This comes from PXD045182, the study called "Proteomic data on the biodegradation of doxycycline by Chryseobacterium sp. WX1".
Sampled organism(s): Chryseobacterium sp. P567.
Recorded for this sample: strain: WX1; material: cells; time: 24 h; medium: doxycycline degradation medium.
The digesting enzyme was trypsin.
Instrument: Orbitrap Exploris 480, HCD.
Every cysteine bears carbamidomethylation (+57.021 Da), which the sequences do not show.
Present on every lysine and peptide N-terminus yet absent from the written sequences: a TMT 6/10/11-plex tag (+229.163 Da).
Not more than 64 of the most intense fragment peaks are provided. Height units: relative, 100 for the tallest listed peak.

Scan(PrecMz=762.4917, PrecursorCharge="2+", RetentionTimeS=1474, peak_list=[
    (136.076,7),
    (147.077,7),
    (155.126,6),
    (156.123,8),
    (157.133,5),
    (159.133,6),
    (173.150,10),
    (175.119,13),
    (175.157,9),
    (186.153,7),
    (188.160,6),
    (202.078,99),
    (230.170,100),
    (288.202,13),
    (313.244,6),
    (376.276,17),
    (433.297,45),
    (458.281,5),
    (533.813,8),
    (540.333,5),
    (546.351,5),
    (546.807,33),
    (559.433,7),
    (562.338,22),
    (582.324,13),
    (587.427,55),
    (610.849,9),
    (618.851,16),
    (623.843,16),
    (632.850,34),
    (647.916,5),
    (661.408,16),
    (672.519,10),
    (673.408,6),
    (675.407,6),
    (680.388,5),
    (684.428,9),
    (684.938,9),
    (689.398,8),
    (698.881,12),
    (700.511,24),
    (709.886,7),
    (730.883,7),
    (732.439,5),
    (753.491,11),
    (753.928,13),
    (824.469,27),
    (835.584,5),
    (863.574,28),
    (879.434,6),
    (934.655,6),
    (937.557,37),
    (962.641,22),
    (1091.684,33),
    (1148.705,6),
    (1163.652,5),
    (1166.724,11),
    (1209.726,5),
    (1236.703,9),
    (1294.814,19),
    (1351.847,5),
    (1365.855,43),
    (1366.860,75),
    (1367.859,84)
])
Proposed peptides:
- KIYVEGK 99%
Chemical formula: C63[13C]12H125N12[15N]3O17
Precursor mass error: -0.2 ppm
Intensity explained: 41%
Bond coverage: 6 of 6
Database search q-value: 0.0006
Neutral mass: 1522.969 Da
Fragment annotation:
immonium Y	136.076
whole tag	230.170
y1	376.276
y2	433.297
b5++	546.351
a1	559.433
y3	562.338
b1	587.427
y4	661.408
a2	672.519
b2	700.511
prec-H2O++	753.491
y5	824.469
a3	835.584
b3	863.574
y6	937.557
b4	962.641
b5	1091.684
b6	1148.705